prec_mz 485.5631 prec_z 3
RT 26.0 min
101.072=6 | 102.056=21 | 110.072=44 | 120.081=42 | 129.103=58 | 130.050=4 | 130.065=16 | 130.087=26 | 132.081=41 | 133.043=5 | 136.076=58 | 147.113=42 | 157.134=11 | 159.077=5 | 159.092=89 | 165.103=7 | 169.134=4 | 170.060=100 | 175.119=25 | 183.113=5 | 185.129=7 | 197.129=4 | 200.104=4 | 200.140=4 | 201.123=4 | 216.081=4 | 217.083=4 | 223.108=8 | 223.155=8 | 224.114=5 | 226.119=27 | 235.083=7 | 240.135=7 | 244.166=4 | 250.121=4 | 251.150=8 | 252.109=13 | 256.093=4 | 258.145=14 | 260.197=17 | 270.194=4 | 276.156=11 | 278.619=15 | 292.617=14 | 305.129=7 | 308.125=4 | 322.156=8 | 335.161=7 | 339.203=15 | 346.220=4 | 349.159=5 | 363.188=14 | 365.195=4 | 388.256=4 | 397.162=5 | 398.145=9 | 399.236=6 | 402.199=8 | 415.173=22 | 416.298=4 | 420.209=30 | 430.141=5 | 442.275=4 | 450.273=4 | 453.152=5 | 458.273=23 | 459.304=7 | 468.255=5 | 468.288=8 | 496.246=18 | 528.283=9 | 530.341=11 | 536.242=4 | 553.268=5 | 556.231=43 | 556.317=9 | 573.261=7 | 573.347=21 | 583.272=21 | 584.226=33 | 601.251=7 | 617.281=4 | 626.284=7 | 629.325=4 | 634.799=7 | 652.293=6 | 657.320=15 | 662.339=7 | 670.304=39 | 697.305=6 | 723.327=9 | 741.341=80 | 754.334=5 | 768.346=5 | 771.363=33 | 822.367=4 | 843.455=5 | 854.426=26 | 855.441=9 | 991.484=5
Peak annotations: y1 +K 147.113, y2 +E 276.156, y3 +S 363.188, y4 +G 420.209, y5 +Y 583.272, y6 +S 670.304, y7 +A 741.341, y8 +I 854.426, y9 +H 991.484, y9++ 496.246, y10++ +N 553.268, y11++ +Y 634.799, b4 601.251, y1-H2O 129.103, y1-NH3 130.087, y2-H2O 258.145, y4-H2O 402.199, y6-H2O 652.293, y7-H2O 723.327, y11-NH3++ 626.284, b4-NH3 584.226, b4-NH3++ 292.617, b5-NH3 697.305, b5-NH3++ 349.159, b6-NH3 768.346, a2 322.156, a4 573.261, int. IA-CO 157.134, int. AS 159.077, int. IA 185.129, int. SE 217.083, int. HI-CO 223.155, int. NH-CO 224.114, int. HI 251.150, int. NH 252.109, int. SYG 308.125, int. NHI 365.195, int. YNH 415.173, immonium E 102.056, immonium H 110.072, immonium Y 136.076, immonium W 159.092
Leading candidate: WYNHIASYGSEK
Confidence in the match: 0.99
Modified residues: none; Chemical formula: C67H91N17O20; Calculated monoisotopic mass: 1453.6626 Da; Share of listed intensity explained: 55%; Cleavages seen: 11 of 11; Protein: Elongation factor 1-beta (LOC116294457, A0A6P8HZ19); Protein positions: 55-66; Measured neutral mass: 1453.667 Da

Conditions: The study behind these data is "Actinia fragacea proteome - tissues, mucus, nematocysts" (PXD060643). Taxon: Actinia fragacea. Experimental condition: extract: SDT buffer protein extract, trypsin digest. Protease used: trypsin. Which instrument and fragmentation? Q Exactive HF and HCD.